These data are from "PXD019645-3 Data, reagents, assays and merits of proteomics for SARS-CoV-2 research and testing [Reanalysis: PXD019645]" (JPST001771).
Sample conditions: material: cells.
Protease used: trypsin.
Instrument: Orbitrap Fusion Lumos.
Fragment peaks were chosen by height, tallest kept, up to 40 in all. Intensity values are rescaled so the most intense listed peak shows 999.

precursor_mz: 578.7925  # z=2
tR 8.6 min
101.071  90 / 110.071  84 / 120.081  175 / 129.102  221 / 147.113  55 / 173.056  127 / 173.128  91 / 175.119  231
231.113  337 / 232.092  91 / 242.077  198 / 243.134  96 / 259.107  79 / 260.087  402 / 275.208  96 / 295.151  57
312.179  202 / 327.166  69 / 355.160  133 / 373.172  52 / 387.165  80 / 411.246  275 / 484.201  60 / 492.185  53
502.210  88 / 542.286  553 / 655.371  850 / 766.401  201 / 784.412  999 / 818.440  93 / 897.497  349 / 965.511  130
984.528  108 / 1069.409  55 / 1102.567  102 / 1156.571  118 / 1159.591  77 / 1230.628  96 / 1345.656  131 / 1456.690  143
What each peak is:
  784.412 y6
  655.371 y5
  542.286 y4
  260.087 b3
  897.497 y7
  411.246 y3
  175.119 y1
  312.179 y2
  766.401 y6-H2O
  242.077 b3-H2O
  355.160 b4-H2O
  173.056 b2
  1156.571 precursor
  984.528 y8
  243.134 internal LE
  232.092 a3
  502.210 b5
  110.071 imm. H
  484.201 b5-H2O
  295.151 y2-NH3
  373.172 b4
Leading candidate: DGSLELMVHR
Estimated confidence: 0.99
Mods: none
Molecular formula: C48H81N15O16S
Theoretical neutral mass: 1155.5706 Da
Error: -0.2 ppm
Measured neutral mass: 1155.570 Da